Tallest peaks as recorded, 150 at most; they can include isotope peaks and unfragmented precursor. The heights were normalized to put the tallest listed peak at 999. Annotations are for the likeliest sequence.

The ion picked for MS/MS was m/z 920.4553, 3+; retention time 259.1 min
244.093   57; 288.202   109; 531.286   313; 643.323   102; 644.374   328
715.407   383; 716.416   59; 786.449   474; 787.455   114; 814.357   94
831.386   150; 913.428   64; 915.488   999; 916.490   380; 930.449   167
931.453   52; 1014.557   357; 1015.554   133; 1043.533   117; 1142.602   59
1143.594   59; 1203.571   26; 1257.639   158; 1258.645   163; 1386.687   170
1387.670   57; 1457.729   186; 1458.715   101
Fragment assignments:
int DQ: 244.093
y2: 288.202
y4: 531.286
b6: 643.323
y5: 644.374
y6: 715.407
y6 isotope: 716.416
y7: 786.449
y7 isotope: 787.455
b8-17: 814.357
b8: 831.386
b9-17: 913.428
y8: 915.488
y8 isotope: 916.490
b9: 930.449
b9 isotope: 931.453
y9: 1014.557
y9 isotope: 1015.554
b10: 1043.533
y10: 1142.602
b11: 1203.571
y11: 1257.639
y11 isotope: 1258.645
y12: 1386.687
y13: 1457.729
Interpretation: VLNC(cam)GVGMVIC(cam)VAQ(deam)DQVEAALNELR (0.90); alternatively VLNC(cam)GVGMVIC(cam)VAQDQ(deam)VEAALNELR (0.05)
Positional isomers that this scan does not fully resolve.
Mods: carbamidomethylation on C4, carbamidomethylation on C11 and deamidation on Q14
Calculated monoisotopic mass: 2758.3452 Da
Mass error: -0.4 ppm
Share of listed intensity explained: 96%
Backbone bonds with an ion: 16 of 24
Observed mass: 2758.344 Da
Residues whose order the peaks leave open: V1-V6, G7-M8, N22-E23, L24-R25

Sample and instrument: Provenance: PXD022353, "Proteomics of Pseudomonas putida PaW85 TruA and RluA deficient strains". organism=Pseudomonas putida KT2440. Sample details: strain: PaW85 (KT2440 isogenic); material: whole cells; genotype: rluA deletion; medium: M9 glucose + casamino acids; time: mid-log phase. The protease used was trypsin. Source instrument: LTQ Orbitrap XL.